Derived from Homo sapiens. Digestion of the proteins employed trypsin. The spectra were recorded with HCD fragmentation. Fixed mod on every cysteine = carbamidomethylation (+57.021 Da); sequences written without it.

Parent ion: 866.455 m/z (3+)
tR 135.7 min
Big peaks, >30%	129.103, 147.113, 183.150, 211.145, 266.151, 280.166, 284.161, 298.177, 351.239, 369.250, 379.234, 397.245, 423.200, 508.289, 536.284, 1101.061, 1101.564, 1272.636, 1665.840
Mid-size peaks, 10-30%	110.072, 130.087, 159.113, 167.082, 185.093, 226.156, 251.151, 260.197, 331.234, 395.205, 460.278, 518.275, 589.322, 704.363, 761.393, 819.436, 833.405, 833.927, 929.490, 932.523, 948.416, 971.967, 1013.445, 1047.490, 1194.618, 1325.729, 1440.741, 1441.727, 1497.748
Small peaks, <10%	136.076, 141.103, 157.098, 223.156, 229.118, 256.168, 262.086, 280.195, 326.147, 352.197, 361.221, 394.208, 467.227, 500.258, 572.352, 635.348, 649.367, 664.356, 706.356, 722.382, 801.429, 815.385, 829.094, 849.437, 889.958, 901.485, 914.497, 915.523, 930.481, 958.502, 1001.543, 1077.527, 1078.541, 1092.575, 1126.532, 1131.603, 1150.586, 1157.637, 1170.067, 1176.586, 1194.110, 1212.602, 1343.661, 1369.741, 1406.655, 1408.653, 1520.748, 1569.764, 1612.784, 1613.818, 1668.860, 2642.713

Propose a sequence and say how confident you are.
LPSVPSTHLPAGPAPKVDEDEEALK
Reliability: firm

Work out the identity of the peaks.
PSTHL internal 536.284; y16 1665.840; a4 369.250; b3 298.177; b3-H2O 280.166; b4-H2O 379.234; y21²⁺ M+1 1101.564; b4 397.245; PSV internal 284.161; y11 1272.636; PAP internal 266.151; b2 211.145; y21²⁺ 1101.061; a2 183.150; PSTH internal 423.200; y1-H2O 129.103; y1 147.113; y9 1047.490; b9 932.523; PS internal 185.093; y8 948.416; PS-H2O internal 167.082; y5 589.322; y3 331.234; y1-NH3 130.087; b8 819.436; y2 260.197; PK internal 226.156; HL internal 251.151; b14 1325.729; y4 460.278; y23²⁺ M+1 1194.618; imm. H 110.072; y14 1497.748; y13 1440.741; PAGPA internal 394.208; y23²⁺ 1194.110; b12 1157.637; y12 1343.661; y22²⁺ 1150.586; HL-CO internal 223.156; y17²⁺ 889.958; y18²⁺ 958.502; THL internal 352.197; b8-H2O 801.429; STH internal 326.147; PS-CO internal 157.098; y7-H2O 815.385

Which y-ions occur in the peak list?
y1, y2, y3, y4, y5, y8, y9, y11, y12, y13, y14, y16, y17, y18, y21, y22 and y23.

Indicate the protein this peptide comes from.
Charged multivesicular body protein 4a (CHMP4A, Q9BY43), residues 191 to 215.